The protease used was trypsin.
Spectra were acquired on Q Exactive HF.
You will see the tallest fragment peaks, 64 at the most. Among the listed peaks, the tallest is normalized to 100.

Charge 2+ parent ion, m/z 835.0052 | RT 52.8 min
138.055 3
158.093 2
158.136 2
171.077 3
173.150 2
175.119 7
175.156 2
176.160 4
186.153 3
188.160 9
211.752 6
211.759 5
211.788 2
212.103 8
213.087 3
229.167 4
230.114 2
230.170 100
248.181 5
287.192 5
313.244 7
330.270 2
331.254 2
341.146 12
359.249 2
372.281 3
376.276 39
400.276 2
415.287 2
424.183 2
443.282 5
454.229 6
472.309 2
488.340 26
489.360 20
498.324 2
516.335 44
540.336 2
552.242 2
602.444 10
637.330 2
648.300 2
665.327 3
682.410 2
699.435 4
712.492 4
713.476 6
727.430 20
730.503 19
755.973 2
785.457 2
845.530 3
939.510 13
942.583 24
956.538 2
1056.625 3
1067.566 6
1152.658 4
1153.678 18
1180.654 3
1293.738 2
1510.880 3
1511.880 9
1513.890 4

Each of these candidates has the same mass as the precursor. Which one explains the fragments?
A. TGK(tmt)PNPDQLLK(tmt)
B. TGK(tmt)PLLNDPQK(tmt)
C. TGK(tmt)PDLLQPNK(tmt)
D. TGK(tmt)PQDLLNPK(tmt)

A. Matched b and y ions stand at 15 for A, 6 for B, 6 for C and 6 for D.

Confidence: 0.99
Fragment annotation:
internal PN: 212.103
internal PD: 213.087
intact tag: 230.170
internal PDQ: 341.146
y1-NH3: 359.249
y1: 376.276
internal GK(tmt): 415.287
internal PNPD: 424.183
internal PDQL: 454.229
a3: 488.340
y2: 489.360
b3-H2O: 498.324
b3: 516.335
internal PNPDQ: 552.242
y3: 602.444
internal PNPDQL: 665.327
a5: 699.435
y4-H2O: 712.492
y4-NH3: 713.476
b5: 727.430
y4: 730.503
y9²⁺: 755.973
y5: 845.530
b7: 939.510
y6: 942.583
y7: 1056.625
b8: 1067.566
a9: 1152.658
y8: 1153.678
b9: 1180.654
b10: 1293.738